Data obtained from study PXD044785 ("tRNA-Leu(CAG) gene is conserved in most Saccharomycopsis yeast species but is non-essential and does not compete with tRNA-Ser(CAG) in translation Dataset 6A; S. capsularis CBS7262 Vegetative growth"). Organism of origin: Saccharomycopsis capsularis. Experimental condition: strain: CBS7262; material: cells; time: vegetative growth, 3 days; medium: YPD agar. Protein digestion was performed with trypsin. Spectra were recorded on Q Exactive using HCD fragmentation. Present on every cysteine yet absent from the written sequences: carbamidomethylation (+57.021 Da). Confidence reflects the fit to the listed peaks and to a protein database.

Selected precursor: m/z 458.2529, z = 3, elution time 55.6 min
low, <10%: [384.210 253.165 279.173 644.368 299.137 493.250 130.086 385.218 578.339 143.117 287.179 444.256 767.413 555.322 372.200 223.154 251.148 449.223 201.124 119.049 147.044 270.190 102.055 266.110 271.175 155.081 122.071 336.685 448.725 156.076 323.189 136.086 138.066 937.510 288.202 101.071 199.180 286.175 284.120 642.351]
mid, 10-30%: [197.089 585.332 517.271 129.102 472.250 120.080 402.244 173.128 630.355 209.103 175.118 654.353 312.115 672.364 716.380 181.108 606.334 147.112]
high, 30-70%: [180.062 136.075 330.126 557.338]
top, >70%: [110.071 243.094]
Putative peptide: HAGGIGLHIN(+0.98)NIR [very high, 99%]
Mods: deamidation on N10 | Molecular formula: C59H97N21O17 | Explained intensity: 30% | Protein: Ribonucleoside-diphosphate reductase (DASC09_063930, A0AAV5QWH6) | Protein positions: 244-256 | Precursor neutral mass: 1371.737 Da
Fragment annotation: 110.071: H immonium; 175.118: y1+; 181.108: a2+; 209.103: b2+; 270.190: y2-H2O+; 271.175: y2-NH3+; 288.202: y2+; 372.200: b8++; 384.210: y6++; 385.218: y3-NH3+; 402.244: y3+; 493.250: b6+; 517.271: y4+; 578.339: a7+; 606.334: b7+; 630.355: y5+; 767.413: y6+; 937.510: y8+